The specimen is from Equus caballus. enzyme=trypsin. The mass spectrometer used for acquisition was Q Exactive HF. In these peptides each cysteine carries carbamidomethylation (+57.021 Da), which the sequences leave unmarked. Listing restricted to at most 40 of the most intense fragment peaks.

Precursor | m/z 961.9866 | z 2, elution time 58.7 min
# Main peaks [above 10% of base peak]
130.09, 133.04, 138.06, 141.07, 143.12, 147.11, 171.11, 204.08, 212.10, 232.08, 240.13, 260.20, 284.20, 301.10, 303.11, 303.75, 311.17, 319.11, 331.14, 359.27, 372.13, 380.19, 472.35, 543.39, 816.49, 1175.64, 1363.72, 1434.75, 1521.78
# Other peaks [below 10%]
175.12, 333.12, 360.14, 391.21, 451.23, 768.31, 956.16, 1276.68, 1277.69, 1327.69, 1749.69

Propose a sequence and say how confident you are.
  VACASASTTEECIALVLK | 99%

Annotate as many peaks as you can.
147.11 [y_1]; 260.20 [y_2]; 359.27 [y_3]; 472.35 [y_4]; 543.39 [y_5]; 816.49 [y_7]; 1175.64 [y_10]; 1276.68 [y_11]; 1363.72 [y_12]; 1434.75 [y_13]; 1521.78 [y_14]; 171.11 [b_2]; 331.14 [b_3]; 130.09 [y_1-NH3]; 143.12 [a_2]; 204.08 [internal AC-CO]; 232.08 [internal AC]; 284.20 [internal ALV]; 301.10 [internal CAS-H2O]; 303.11 [internal ACA]; 319.11 [internal CAS]; 360.14 [internal TEE]; 133.04 [imm. C(cam)]; 1277.69 [y_11 isotope]

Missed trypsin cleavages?
It has none.

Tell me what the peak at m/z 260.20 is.
m/z 260.20 = y_2; the last 2 residues (LK), charge 1+.

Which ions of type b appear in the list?
b2 and b3.

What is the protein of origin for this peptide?
Lactotransferrin (LTF, O77811), residues 375 to 392.